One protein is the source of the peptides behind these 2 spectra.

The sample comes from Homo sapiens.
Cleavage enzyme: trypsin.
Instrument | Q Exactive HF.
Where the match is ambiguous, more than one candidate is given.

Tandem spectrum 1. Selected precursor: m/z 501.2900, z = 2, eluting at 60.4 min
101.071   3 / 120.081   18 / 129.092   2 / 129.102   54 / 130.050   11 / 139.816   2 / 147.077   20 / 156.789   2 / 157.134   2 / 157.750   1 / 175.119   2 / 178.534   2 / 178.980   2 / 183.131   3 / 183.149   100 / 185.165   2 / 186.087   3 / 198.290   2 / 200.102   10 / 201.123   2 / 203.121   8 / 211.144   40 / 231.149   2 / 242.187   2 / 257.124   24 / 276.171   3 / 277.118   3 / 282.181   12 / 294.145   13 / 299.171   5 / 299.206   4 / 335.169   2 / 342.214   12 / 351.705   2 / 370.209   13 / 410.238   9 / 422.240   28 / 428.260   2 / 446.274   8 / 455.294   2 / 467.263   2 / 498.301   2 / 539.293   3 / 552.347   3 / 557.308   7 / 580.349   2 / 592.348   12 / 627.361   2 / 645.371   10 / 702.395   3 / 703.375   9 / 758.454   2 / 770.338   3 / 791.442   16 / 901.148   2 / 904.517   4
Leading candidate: PLAQGIKFQ
Chance of being right: 99%
Ions assigned:
101.071	imm. Q
120.081	imm. F
130.050	y1-NH3
147.077	y1
183.149	a2
186.087	int. QG
200.102	int. AQ
211.144	b2
242.187	int. IK
257.124	int. AQG
276.171	int. KF
277.118	y2-NH3
282.181	b3
294.145	y2
299.171	int. QGI
299.206	int. GIK
370.209	int. LAQG
410.238	b4
422.240	y3
428.260	b8^2+
446.274	int. GIKF
467.263	b5
552.347	a6
580.349	b6
592.348	y5
703.375	y6-NH3
791.442	y7
904.517	y8

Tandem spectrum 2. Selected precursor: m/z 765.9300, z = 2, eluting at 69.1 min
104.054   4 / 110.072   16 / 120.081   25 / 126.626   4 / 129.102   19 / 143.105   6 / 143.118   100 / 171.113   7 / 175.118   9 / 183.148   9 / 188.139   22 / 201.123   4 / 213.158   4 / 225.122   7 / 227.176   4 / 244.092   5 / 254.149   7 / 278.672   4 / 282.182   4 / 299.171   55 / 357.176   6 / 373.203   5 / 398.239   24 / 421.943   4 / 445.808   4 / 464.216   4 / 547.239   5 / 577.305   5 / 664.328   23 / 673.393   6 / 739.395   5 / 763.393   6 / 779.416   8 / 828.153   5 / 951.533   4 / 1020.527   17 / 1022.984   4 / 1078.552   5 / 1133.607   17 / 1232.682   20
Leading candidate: (+57.02)-IQVLGSLVSLEMGK
Chance of being right: 85%
Competing matches: something unlisted, 15%
Ions assigned:
104.054	imm. M
129.102	y1-H2O
143.118	a1
171.113	b1
201.123	int. SL
213.158	int. VL
299.171	b2
373.203	y7-H2O^2+
398.239	b3
464.216	y4
577.305	y5
664.328	y6
763.393	y7
1020.527	y10
1133.607	y11
1232.682	y12

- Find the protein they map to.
  Alpha-aminoadipic semialdehyde dehydrogenase (ALDH7A1, P49419).

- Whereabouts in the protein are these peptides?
  IQVLGSLVSLEMGK (125-138), PLAQGIKFQ (531-539).

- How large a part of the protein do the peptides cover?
  Residues covered: 23; residues in the protein: 539; coverage: 4%.